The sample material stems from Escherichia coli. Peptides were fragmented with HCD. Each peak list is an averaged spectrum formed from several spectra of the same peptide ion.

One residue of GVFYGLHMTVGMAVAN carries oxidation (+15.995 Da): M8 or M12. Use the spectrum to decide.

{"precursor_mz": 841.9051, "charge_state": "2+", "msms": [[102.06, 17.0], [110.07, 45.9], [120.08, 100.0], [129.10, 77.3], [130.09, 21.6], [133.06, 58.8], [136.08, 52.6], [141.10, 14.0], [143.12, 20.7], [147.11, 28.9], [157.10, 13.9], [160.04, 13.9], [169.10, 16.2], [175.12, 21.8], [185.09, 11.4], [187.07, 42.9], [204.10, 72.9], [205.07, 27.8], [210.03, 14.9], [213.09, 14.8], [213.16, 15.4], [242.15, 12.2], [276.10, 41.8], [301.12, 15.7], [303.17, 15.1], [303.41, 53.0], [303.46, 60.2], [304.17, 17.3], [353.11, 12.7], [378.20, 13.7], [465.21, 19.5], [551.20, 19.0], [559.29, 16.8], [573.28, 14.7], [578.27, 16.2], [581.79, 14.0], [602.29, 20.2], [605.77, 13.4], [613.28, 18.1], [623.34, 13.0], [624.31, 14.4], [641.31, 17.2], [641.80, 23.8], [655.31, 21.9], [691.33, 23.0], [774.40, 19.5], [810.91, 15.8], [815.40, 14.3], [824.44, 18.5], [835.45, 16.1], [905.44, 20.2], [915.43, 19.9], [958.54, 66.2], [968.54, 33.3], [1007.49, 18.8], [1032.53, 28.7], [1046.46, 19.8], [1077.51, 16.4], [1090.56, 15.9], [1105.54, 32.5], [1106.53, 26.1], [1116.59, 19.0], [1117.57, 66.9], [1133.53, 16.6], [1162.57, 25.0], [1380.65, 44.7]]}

Result: site M12, GVFYGLHMTVGM(+15.99)AVAN. A fit to b8 at 905.44, b10 at 1105.54 and b11 at 1162.57 is obtained with M12 and not with M8.

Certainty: 99%
Assigned peaks: 133.06: y1; 204.10: y2; 303.17: y3; 578.27: y6; 1046.46: y10; 157.10: b2; 304.17: b3; 774.40: b7; 905.44: b8; 1105.54: b10; 1162.57: b11; 581.79: b11++; 655.31: b12++; 1380.65: b13; 187.07: y2-NH3; 129.10: a2; 205.07: int(GM(+15.99)); 242.15: int(AVA); 276.10: int(GM(+15.99)A); 110.07: immonium H; 120.08: immonium F; 136.08: immonium Y; 1106.53: b10 isotope